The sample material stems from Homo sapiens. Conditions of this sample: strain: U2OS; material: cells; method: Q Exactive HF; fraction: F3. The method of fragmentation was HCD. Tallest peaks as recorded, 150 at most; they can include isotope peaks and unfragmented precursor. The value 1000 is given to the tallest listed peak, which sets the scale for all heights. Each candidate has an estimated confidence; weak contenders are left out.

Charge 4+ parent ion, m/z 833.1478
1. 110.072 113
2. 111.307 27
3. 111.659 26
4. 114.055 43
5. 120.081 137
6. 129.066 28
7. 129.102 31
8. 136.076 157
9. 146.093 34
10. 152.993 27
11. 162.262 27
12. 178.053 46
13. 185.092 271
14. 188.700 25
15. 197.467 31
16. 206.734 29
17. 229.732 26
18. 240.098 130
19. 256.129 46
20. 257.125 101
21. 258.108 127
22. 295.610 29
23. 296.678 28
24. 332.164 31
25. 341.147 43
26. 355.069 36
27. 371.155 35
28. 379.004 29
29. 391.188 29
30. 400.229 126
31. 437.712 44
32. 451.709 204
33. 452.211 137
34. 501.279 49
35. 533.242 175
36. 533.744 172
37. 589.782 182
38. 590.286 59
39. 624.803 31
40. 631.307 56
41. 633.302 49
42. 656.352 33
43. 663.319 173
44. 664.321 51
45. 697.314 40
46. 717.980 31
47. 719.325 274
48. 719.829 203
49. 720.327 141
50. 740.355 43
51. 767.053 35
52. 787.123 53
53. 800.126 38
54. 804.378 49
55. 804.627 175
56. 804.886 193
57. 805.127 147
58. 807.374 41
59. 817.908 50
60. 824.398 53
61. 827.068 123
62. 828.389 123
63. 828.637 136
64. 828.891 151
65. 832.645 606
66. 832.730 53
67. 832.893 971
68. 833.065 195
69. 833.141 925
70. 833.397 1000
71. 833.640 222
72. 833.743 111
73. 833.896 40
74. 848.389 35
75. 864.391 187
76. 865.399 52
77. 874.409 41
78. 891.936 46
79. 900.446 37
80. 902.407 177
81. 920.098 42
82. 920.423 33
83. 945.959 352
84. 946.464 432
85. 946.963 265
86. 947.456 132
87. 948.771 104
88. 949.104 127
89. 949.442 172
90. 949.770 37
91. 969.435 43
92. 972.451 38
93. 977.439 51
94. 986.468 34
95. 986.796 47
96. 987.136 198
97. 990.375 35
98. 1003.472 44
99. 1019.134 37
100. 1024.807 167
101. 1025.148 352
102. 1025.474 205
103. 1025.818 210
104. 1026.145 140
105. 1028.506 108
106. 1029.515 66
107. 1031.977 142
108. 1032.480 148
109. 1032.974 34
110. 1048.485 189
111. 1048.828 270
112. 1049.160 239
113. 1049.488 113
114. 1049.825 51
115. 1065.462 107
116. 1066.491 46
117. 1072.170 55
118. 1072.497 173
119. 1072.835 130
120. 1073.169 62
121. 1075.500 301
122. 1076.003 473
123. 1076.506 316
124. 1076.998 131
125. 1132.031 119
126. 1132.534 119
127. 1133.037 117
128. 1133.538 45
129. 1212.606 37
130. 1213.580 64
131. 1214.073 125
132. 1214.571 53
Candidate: (carb)-AAADLSHGHYLSGDPVC(cam)LHEEKTPAGRIVAD (confidence 0.50); something else (confidence 0.50)
Observed mass: 3328.562 Da
Interpreted peaks:
- H immonium, 110.072
- Y immonium, 136.076
- b3, 257.125
- b12-18^2, 624.803
- parent-18^4, 828.637
- parent-17^4, 828.891
- y28^3, 1025.148
- y28^3+i, 1025.474